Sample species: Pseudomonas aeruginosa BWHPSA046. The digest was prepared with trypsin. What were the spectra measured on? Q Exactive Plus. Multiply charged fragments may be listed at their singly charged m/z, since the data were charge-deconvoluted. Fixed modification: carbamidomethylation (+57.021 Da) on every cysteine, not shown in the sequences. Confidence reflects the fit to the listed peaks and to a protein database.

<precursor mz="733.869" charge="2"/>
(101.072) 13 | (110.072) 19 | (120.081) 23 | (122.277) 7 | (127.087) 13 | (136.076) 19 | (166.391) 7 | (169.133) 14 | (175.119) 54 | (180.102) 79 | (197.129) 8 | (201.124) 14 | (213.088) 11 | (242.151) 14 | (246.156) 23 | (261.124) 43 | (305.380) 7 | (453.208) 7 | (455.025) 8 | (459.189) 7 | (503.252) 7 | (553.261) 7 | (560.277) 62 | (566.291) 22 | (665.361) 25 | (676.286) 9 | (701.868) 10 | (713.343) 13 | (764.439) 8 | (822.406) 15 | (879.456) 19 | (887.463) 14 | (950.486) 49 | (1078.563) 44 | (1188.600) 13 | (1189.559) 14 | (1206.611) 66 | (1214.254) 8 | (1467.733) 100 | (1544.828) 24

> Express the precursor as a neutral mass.
Computed: 1465.723 Da. Method: (m/z − 1.00728) × 2.

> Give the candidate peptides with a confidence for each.
LM[Oxidation]QQADVVLYDR (prob. 0.99)

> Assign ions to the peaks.
175.12 -> y1, 453.21 -> y3, 566.29 -> y4, 665.36 -> y5, 764.44 -> y6, 879.46 -> y7, 950.49 -> y8, 1078.56 -> y9, 1206.61 -> y10, 261.12 -> b2, 1188.60 -> y10-H2O, 197.13 -> b2-CH4SO, 701.87 -> parent-CH4SO++, 101.07 -> imm. Q, 136.08 -> imm. Y